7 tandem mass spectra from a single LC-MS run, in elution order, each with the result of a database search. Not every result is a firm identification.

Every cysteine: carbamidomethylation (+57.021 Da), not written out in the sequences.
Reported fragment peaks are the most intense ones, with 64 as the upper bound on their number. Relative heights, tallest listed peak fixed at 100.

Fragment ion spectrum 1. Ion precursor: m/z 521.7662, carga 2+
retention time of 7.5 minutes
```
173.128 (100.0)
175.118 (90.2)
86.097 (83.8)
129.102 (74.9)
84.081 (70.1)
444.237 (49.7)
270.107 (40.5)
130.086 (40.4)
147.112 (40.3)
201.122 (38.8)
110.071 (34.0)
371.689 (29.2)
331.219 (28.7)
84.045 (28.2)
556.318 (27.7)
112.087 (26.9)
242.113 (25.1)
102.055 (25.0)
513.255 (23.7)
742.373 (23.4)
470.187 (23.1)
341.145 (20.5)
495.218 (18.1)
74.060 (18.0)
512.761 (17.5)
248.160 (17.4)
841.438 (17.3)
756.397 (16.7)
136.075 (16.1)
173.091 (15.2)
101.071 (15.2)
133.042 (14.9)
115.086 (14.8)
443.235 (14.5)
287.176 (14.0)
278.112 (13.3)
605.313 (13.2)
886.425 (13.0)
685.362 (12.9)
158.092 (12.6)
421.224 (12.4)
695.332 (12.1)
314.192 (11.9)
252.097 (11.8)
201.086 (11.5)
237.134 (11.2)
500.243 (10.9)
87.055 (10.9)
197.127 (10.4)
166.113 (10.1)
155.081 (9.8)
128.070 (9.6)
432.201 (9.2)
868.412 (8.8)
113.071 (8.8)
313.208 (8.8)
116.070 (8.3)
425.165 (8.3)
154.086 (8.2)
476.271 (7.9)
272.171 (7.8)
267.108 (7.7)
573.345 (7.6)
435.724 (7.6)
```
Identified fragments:
m/z 175.118: y1
m/z 331.219: y2
m/z 573.345: y4
m/z 287.176: y4^2
m/z 444.237: y7^2
m/z 270.107: b2
m/z 341.145: b3
m/z 470.187: b4
m/z 868.412: b7
m/z 158.092: y1-17
m/z 313.208: y2-18
m/z 314.192: y2-17
m/z 443.235: y3-17
m/z 556.318: y4-17
m/z 685.362: y5-17
m/z 756.397: y6-17
m/z 435.724: y7-17^2
m/z 252.097: b2-18
m/z 128.070: a1
m/z 242.113: a2
m/z 512.761: prec-18^2
m/z 513.255: prec-17^2
m/z 84.045: imm(E-18)
m/z 86.097: imm(L/I)
m/z 87.055: imm(N)
m/z 102.055: imm(E)
m/z 112.087: imm(R-17)
Proposed sequence: (+26)-ENAELERR - high

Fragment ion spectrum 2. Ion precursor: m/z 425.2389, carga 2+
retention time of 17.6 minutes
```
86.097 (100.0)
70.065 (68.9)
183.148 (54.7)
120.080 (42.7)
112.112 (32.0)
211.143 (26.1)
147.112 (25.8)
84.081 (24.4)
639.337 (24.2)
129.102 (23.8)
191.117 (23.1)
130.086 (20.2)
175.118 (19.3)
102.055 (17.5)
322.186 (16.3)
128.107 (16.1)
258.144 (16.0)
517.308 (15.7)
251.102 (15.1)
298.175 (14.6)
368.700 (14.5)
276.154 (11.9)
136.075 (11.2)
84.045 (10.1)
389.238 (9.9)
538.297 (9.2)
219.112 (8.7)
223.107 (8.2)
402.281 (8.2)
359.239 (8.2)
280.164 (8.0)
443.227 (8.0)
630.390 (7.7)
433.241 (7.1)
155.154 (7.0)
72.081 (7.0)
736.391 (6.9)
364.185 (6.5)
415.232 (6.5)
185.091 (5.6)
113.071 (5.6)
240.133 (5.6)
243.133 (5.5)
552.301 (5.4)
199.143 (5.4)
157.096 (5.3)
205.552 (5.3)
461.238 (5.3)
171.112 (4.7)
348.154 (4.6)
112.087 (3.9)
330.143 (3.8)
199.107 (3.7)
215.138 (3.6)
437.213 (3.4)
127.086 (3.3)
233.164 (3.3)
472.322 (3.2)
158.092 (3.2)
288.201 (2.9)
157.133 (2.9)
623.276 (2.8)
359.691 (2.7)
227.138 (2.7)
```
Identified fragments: no assignments
Proposed sequence: no peptide assigned

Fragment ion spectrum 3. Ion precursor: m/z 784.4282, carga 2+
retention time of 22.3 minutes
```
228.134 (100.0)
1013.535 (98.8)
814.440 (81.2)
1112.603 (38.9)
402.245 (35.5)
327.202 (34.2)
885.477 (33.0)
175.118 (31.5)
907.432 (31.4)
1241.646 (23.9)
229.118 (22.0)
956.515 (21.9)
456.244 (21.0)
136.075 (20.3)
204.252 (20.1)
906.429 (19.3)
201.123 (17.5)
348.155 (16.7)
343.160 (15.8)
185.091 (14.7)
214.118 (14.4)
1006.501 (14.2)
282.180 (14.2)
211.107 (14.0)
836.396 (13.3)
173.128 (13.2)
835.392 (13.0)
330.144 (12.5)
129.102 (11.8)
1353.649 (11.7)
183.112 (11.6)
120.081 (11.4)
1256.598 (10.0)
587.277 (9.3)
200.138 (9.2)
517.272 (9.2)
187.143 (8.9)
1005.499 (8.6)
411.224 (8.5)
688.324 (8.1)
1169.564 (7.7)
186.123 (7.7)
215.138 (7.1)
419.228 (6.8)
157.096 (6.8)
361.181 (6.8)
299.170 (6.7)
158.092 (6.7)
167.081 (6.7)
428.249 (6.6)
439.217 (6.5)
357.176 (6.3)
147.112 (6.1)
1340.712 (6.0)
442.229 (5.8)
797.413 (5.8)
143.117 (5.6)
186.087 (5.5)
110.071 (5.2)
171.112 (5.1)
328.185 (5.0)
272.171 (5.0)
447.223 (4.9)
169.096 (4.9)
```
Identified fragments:
m/z 175.118: y1
m/z 402.245: y3
m/z 517.272: y4
m/z 814.440: y7
m/z 885.477: y8
m/z 956.515: y9
m/z 1013.535: y10
m/z 1112.603: y11
m/z 1241.646: y12
m/z 1340.712: y13
m/z 228.134: b2
m/z 327.202: b3
m/z 456.244: b4
m/z 158.092: y1-17
m/z 797.413: y7-17
m/z 211.107: b2-17
m/z 439.217: b4-17
m/z 200.138: a2
m/z 428.249: a4
m/z 129.102: internal-VG-28
m/z 157.096: internal-VG
m/z 169.096: internal-AP
m/z 173.128: internal-TV-28
m/z 183.112: internal-TV-18
m/z 186.123: internal-NV-28
m/z 201.123: internal-TV
m/z 214.118: internal-NV
m/z 229.118: internal-VE
m/z 299.170: internal-VGAA
m/z 328.185: internal-VEV
m/z 343.160: internal-NVE
m/z 357.176: internal-EVGA
m/z 442.229: internal-NVEV
Proposed sequence: LNVEVGAAPTVDLNR - moderate

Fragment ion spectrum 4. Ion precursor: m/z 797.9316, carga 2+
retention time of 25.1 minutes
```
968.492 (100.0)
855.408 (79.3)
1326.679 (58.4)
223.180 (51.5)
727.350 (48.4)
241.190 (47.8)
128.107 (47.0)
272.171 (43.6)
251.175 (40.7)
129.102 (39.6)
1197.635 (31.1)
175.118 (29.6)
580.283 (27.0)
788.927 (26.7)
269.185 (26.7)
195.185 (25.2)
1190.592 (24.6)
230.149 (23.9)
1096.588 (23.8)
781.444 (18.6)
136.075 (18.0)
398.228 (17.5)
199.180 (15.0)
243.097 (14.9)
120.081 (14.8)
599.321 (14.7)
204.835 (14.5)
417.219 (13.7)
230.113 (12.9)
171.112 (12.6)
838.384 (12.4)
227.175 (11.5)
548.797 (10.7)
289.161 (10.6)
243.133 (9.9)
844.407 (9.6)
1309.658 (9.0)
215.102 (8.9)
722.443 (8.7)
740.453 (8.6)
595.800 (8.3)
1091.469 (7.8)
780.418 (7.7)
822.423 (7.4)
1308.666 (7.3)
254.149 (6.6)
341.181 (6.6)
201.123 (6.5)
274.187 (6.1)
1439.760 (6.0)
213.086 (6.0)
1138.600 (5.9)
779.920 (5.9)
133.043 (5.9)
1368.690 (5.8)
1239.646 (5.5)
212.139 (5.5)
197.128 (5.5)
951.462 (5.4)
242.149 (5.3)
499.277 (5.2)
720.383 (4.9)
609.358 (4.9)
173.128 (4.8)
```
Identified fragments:
m/z 175.118: y1
m/z 289.161: y2
m/z 417.219: y3
m/z 580.283: y4
m/z 727.350: y5
m/z 855.408: y6
m/z 968.492: y7
m/z 1096.588: y8
m/z 548.797: y8^2
m/z 1197.635: y9
m/z 599.321: y9^2
m/z 1326.679: y10
m/z 1439.760: y11
m/z 720.383: y11^2
m/z 269.185: b2
m/z 398.228: b3
m/z 499.277: b4
m/z 740.453: b6
m/z 838.384: y6-17
m/z 951.462: y7-17
m/z 1308.666: y10-18
m/z 1309.658: y10-17
m/z 251.175: b2-18
m/z 609.358: b5-18
m/z 722.443: b6-18
m/z 128.107: a1
m/z 241.190: a2
m/z 788.927: prec-18^2
m/z 212.139: internal-TK-18
m/z 230.149: internal-TK
m/z 242.149: internal-LQ
m/z 243.133: internal-LE
m/z 120.081: imm(F)
m/z 136.075: imm(Y)
Proposed sequence: (ac)-LLETKLQFYQNR - high

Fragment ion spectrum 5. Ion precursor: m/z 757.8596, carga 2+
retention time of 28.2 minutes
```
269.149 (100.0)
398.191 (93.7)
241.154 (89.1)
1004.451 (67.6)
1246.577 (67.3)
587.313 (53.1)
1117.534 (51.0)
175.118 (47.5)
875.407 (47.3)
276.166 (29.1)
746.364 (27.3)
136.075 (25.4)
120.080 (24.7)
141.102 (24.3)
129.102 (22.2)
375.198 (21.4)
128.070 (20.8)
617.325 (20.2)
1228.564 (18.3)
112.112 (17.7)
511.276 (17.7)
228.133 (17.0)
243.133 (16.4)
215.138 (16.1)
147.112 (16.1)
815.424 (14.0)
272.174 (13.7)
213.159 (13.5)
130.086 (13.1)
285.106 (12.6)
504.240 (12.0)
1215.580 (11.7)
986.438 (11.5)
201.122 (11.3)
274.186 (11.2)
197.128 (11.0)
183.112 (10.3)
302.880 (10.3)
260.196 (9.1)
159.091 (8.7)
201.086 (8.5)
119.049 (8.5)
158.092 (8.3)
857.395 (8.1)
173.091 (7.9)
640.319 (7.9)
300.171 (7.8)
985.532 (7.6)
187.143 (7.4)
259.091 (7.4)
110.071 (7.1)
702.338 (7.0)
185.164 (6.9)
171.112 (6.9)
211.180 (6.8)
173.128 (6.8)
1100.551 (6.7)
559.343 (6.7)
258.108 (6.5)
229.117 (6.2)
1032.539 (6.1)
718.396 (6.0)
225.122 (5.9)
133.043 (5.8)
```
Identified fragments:
m/z 175.118: y1
m/z 375.198: y3
m/z 504.240: y4
m/z 617.325: y5
m/z 746.364: y6
m/z 875.407: y7
m/z 1004.451: y8
m/z 1117.534: y9
m/z 1246.577: y10
m/z 269.149: b2
m/z 398.191: b3
m/z 511.276: b4
m/z 640.319: b5
m/z 158.092: y1-17
m/z 857.395: y7-18
m/z 986.438: y8-18
m/z 1228.564: y10-18
m/z 112.112: a1
m/z 241.154: a2
m/z 173.091: internal-EA-28
m/z 201.086: internal-EA
m/z 215.138: internal-EL-28
m/z 225.122: internal-EL-18
m/z 243.133: internal-EL
m/z 259.091: internal-EE
Proposed sequence: (+26)-IEELEEEIEAER - low; or (+26)-IEELEEELEAER - low

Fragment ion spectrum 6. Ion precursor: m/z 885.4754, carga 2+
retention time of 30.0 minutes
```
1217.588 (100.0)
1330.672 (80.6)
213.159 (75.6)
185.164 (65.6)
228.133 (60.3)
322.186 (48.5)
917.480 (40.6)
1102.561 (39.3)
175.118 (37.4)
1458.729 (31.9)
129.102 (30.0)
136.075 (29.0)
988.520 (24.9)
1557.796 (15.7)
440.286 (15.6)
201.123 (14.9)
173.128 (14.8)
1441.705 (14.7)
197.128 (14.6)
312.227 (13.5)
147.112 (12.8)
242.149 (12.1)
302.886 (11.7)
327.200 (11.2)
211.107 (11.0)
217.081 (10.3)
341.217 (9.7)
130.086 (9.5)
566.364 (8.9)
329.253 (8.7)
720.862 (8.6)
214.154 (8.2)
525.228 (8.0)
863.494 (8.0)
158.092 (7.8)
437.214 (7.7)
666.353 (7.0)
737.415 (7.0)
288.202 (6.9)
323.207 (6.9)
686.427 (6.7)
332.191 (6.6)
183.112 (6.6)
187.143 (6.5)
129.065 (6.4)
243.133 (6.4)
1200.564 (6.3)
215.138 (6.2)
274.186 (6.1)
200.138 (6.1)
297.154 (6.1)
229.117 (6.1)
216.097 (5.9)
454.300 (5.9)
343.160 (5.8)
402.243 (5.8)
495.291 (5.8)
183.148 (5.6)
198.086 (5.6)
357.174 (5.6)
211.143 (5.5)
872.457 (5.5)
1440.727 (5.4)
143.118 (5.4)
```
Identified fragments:
m/z 175.118: y1
m/z 322.186: y2
m/z 437.214: y3
m/z 917.480: y8
m/z 988.520: y9
m/z 1102.561: y10
m/z 1217.588: y11
m/z 1330.672: y12
m/z 1458.729: y13
m/z 1557.796: y14
m/z 213.159: b2
m/z 312.227: b3
m/z 440.286: b4
m/z 158.092: y1-17
m/z 1200.564: y11-17
m/z 1440.727: y13-18
m/z 1441.705: y13-17
m/z 720.862: y13-18^2
m/z 185.164: a2
m/z 200.138: internal-AK
m/z 201.123: internal-ID-28
m/z 214.154: internal-QI-28
m/z 228.133: internal-VQ
m/z 229.117: internal-ID
m/z 242.149: internal-QI
m/z 327.200: internal-VVQ
m/z 341.217: internal-VQI
m/z 343.160: internal-IDN
m/z 357.174: internal-QID
Proposed sequence: LVVQIDNAKLAAD(-h2o)DFR - moderate

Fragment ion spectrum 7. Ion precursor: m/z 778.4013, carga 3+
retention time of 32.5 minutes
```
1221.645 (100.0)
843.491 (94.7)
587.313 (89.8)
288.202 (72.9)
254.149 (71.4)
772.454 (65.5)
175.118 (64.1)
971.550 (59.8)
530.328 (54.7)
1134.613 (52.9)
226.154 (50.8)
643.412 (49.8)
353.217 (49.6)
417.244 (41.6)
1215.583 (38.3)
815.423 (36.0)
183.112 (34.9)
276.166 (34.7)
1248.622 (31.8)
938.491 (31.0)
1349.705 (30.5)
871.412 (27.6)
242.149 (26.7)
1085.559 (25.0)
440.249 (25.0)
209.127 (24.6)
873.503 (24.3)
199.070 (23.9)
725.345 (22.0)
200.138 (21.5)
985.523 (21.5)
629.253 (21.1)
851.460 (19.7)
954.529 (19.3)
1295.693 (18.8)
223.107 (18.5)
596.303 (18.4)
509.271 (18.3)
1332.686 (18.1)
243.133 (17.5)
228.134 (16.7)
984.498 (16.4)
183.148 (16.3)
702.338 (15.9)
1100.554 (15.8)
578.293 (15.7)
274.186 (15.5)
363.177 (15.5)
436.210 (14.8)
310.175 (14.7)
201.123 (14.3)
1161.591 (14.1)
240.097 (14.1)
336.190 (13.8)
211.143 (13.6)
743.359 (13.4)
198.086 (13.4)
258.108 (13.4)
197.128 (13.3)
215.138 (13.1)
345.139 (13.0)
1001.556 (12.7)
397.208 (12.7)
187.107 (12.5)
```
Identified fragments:
m/z 175.118: y1
m/z 288.202: y2
m/z 417.244: y3
m/z 209.127: y3^2
m/z 530.328: y4
m/z 643.412: y5
m/z 772.454: y6
m/z 843.491: y7
m/z 971.550: y8
m/z 1134.613: y9
m/z 1221.645: y10
m/z 1349.705: y11
m/z 254.149: b2
m/z 353.217: b3
m/z 440.249: b4
m/z 743.359: b7
m/z 871.412: b8
m/z 984.498: b9
m/z 954.529: y8-17
m/z 1332.686: y11-17
m/z 336.190: b3-17
m/z 509.271: b5-18
m/z 596.303: b6-18
m/z 725.345: b7-18
m/z 226.154: a2
m/z 187.107: internal-VS
m/z 215.138: internal-EI-28
m/z 240.097: internal-EQ-18
m/z 242.149: internal-QL
m/z 243.133: internal-EI
m/z 258.108: internal-EQ
m/z 345.139: internal-SEQ
Proposed sequence: (+26)-QVVSSSEQLQSYQAEIIELR - high

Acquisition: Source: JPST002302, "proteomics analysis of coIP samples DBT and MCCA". The sample is from Mus musculus. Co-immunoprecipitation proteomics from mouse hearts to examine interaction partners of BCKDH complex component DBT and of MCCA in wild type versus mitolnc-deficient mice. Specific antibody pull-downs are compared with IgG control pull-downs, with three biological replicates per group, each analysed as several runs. Sample conditions: genotype: wild type; treatment: anti-MCCA antibody pull-down. The protein sample was treated with trypsin for digestion. For these measurements the instrument was Q Exactive and fragmentation was done by HCD.